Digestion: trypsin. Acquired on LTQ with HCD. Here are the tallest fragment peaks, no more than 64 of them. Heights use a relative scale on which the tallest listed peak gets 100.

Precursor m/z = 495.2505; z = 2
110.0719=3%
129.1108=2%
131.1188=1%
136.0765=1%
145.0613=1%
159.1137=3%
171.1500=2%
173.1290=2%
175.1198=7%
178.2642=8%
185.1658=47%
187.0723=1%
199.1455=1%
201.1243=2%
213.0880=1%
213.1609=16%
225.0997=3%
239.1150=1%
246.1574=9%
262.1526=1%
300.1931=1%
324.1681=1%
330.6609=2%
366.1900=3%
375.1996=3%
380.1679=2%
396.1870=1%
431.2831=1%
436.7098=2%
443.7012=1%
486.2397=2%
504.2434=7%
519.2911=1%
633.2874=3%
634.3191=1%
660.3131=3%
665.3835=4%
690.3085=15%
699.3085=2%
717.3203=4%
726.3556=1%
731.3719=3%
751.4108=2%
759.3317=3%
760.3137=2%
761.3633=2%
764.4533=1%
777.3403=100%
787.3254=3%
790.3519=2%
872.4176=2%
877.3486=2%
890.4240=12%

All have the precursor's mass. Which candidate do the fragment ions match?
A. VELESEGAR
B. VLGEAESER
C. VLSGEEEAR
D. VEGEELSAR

C: VLSGEEEAR.

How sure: 99%
Fragment matches:
| m/z | ion |
|---|---|
| 175.1198 | y(1) |
| 246.1574 | y(2) |
| 375.1996 | y(3) |
| 504.2434 | y(4) |
| 633.2874 | y(5) |
| 690.3085 | y(6) |
| 777.3403 | y(7) |
| 890.4240 | y(8) |
| 213.1609 | b(2) |
| 300.1931 | b(3) |
| 759.3317 | y(7)-H2O |
| 760.3137 | y(7)-NH3 |
| 380.1679 | y(7)-H2O²⁺ |
| 872.4176 | y(8)-H2O |
| 436.7098 | y(8)-H2O²⁺ |
| 185.1658 | a(2) |
| 145.0613 | SG internal |
| 173.1290 | LS-CO internal |
| 187.0723 | GE internal |
| 201.1243 | LS internal |